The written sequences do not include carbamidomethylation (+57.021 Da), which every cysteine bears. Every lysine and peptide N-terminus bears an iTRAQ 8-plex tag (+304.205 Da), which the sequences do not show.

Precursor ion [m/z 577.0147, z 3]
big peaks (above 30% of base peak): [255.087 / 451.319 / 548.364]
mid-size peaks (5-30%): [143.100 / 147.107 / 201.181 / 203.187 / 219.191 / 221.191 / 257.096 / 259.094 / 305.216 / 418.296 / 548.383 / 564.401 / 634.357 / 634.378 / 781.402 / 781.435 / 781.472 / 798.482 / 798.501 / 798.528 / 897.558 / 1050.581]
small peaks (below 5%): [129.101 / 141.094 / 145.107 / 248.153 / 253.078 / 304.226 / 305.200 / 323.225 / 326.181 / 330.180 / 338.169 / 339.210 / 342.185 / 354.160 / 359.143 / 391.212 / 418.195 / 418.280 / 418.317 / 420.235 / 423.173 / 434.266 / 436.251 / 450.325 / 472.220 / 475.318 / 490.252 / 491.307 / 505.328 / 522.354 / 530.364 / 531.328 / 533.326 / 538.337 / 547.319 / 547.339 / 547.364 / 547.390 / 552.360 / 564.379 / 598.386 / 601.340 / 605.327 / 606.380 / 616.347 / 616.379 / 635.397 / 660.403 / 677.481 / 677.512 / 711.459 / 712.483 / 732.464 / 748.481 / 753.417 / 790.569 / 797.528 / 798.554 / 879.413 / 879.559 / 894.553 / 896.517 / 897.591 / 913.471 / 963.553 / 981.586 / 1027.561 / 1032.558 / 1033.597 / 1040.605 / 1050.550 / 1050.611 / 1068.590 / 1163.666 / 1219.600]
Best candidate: ISEFISSLPK
Certainty: 99%
Modified residues: only the fixed ones; Molecular formula: C66[13C]14H133N17[15N]2O22; Monoisotopic mass: 1728.0283 Da; Intensity explained: 24%; Bonds covered: 8 of 9; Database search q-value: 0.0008; Protein: AB hydrolase-1 domain-containing protein (Ahy_B06g081044, A0A444YJU9); Position in protein: 411-420; Observed mass: 1728.022 Da; Order not fixed by the main ion series: I5-S6
Peak identities: {"b1": 418.296, "y1": 451.319, "b2": 505.328, "y2": 548.364, "a3": 606.380, "b3": 634.378, "y4": 748.481, "b4": 781.435, "b6-H2O": 963.553, "b7-H2O": 1050.581, "b7": 1068.590, "b8-H2O": 1163.666}

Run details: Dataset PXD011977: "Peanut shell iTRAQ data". The sample originates from Arachis hypogaea. Recorded for this sample: run type: fraction series; material: shell; extract: high-pH reversed-phase peptide fraction; itraq channels: mixed treatment conditions. The sample was digested using trypsin. The instrument in this experiment was TripleTOF 5600.